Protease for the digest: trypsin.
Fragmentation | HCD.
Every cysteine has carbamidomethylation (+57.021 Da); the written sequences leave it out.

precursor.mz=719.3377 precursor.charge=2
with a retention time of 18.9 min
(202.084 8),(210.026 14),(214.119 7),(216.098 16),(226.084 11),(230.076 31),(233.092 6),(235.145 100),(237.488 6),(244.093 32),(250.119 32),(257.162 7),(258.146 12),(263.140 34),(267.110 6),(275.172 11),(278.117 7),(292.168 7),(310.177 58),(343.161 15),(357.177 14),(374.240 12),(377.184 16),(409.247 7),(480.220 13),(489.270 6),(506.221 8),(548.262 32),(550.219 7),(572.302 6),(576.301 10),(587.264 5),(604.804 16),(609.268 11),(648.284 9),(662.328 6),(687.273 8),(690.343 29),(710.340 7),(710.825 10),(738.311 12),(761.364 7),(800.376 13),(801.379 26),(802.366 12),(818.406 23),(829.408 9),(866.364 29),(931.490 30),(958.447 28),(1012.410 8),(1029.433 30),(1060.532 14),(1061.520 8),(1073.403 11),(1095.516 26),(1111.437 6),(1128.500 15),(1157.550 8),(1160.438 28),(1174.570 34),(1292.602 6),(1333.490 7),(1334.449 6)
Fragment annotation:
202.084 → a2
230.076 → b2
292.168 → y2-18
310.177 → y2
343.161 → b3
409.247 → y3
480.220 → b4
506.221 → b8-18^2
548.262 → y8^2
550.219 → internal EEQY
572.302 → y4
604.804 → y9^2
609.268 → b5
710.340 → precursor-18^2
710.825 → precursor-17^2
738.311 → b6
829.408 → y6
866.364 → b7
958.447 → y7
1012.410 → b8-17
1029.433 → b8
1095.516 → y8
1128.500 → b9
Call: NDLHEEQYVYK
How sure: confident
Modified residues: none | Formula: C64H92N16O22 | Monoisotopic mass: 1436.6572 Da | Mass error: +2.5 ppm | Bonds covered: 8 of 10 | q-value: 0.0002 | Precursor neutral mass: 1436.661 Da
Probable second peptide in the scan: YVNELQNSDVQK, 2+, precursor 718.86. Ions: b2 263.140, y2 275.172, y3 374.240, b3 377.184, y4 489.270, y5 576.301, y6 690.343, y7 818.406, y8 931.490, y9 1060.532, y10 1174.570